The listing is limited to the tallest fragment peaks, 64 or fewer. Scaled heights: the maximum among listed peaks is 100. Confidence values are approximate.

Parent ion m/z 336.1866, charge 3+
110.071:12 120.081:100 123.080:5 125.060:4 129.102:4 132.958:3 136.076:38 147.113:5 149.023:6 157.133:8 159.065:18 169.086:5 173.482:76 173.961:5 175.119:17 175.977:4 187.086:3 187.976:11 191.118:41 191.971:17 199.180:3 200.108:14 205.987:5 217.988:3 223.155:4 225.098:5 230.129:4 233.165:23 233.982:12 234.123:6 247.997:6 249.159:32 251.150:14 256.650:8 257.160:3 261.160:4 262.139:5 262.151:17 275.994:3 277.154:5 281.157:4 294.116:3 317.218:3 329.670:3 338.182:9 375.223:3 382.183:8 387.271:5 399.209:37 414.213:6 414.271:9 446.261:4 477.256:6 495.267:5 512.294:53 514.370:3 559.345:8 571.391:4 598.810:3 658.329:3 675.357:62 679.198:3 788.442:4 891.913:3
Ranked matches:
1. AFIYLHSR (confidence 0.99)
PTMs: none
Chemical formula: C48H71N13O11
Protein match: Protein kinase domain-containing protein (CHLRE_08g384900v5, A0A2K3DIA9)
Protein positions: 155-162
Taxon: Chlamydomonas reinhardtii
Measured neutral mass: 1005.538 Da
Order not fixed by the main ion series: A1-F2
Peak assignments: 175.119 -> y1, 262.151 -> y2, 399.209 -> y3, 200.108 -> y3^2, 512.294 -> y4, 256.650 -> y4^2, 675.357 -> y5, 338.182 -> y5^2, 788.442 -> y6, 382.183 -> y3-NH3, 658.329 -> y5-NH3, 329.670 -> y5-NH3^2, 191.118 -> a2, 223.155 -> internal-LH-CO, 225.098 -> internal-HS, 233.165 -> internal-FI-CO, 249.159 -> internal-IY-CO, 251.150 -> internal-LH, 261.160 -> internal-FI, 277.154 -> internal-IY, 414.213 -> internal-YLH, 110.071 -> immonium H, 120.081 -> immonium F, 136.076 -> immonium Y

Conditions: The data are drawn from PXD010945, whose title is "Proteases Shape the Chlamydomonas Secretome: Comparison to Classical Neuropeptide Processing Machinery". Species of origin: Chlamydomonas reinhardtii. Sample conditions: material: soluble secretome of mating gametes; extract: SDS-PAGE gel slice, tryptic digest. Protein digestion was performed with trypsin. The measurements used Orbitrap Fusion as the mass spectrometer and HCD for fragmentation.